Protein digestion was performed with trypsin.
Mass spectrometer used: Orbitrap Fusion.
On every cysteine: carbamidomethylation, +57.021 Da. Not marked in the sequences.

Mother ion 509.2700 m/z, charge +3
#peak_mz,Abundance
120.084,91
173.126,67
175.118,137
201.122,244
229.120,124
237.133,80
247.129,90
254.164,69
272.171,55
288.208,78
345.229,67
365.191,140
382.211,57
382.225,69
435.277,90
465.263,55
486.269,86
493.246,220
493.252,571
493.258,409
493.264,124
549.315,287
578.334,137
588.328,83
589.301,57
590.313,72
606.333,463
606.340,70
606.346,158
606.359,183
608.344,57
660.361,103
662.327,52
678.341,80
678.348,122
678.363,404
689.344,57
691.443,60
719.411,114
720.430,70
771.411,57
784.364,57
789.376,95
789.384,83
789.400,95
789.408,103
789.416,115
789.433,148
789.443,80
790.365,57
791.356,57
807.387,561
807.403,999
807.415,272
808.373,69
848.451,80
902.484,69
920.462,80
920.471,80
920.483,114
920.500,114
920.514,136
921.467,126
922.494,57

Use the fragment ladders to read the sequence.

At charge 3+, a precursor m/z of 509.2700 gives a neutral mass of 1524.788 Da.

Series: y; read from: C-terminus; start: water plus a proton (19.018):
y1 175.118: +156.100 = R
y2 288.208: +113.090 = L/I
y3 435.277: +147.069 = F
y4 549.315: +114.038 = N
y5 678.363: +129.048 = E
y6 807.403: +129.040 = E
y7 920.483: +113.080 = L/I
From the final y ion to the whole peptide (MH+): 605.31 = an unread stretch

b series from the N-terminal end, starting value H+ (1.007):
b2 237.133: +236.126 = a gap that could be H + V
b3 365.191: +128.058 = Q
b4 493.252: +128.061 = Q
b5 606.333: +113.081 = L/I
b6 719.411: +113.078 = L/I
b7 848.451: +129.040 = E

What the steps support is [gap 236.126]QQLLEENFLR; they leave the rest open. I and L are not distinguished.

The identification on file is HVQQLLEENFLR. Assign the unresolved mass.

The gap of 236.126 is HV, calculated 236.127.
Total: 1524.805 Da calculated, 1524.788 Da from the precursor.

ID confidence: almost certain
Marked peaks:
175.118: y1
237.133: b2
247.129: b4^2
288.208: y2
365.191: b3
435.277: y3
493.252: b4
549.315: y4
588.328: b5-H2O
589.301: b5-NH3
606.333: b5
678.363: y5
719.411: b6
789.384: y6-H2O
790.365: y6-NH3
807.403: y6
848.451: b7
902.484: y7-H2O
920.483: y7